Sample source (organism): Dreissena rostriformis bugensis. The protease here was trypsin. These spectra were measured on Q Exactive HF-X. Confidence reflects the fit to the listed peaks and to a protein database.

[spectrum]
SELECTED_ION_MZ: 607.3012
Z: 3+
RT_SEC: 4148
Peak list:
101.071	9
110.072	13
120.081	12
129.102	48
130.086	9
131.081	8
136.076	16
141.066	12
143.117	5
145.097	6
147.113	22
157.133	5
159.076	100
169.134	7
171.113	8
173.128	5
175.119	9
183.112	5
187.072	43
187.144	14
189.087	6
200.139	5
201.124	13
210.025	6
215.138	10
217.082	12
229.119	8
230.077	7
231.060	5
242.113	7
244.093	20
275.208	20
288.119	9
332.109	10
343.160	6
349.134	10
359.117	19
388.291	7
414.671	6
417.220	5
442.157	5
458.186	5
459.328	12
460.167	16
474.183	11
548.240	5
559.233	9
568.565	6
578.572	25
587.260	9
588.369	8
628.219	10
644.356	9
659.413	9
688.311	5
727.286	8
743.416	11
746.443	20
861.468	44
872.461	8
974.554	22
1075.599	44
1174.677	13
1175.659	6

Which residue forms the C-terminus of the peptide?
Residue: lysine (K).

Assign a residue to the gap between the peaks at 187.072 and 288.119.
They sit 101.047 apart, and that matches threonine (T) (residue mass 101.048).

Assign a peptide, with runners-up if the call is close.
{"DATDDQVTIDSAEAIKK": 0.99}

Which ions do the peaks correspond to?
147.113 → y1
275.208 → y2
388.291 → y3
459.328 → y4
588.369 → y5
659.413 → y6
746.443 → y7
861.468 → y8
974.554 → y9
1075.599 → y10
1174.677 → y11
187.072 → b2
288.119 → b3
129.102 → y1-18
130.086 → y1-17
628.219 → b6-18
727.286 → b7-18
159.076 → a2
173.128 → internal-VT-28
183.112 → internal-VT-18
187.144 → internal-TI-28
189.087 → internal-TD-28
201.124 → internal-VT
215.138 → internal-TI
217.082 → internal-TD
229.119 → internal-ID
231.060 → internal-DD
244.093 → internal-DQ
332.109 → internal-TDD
343.160 → internal-DQV
359.117 → internal-DDQ
458.186 → internal-DDQV
460.167 → internal-TDDQ
101.071 → Imm-Q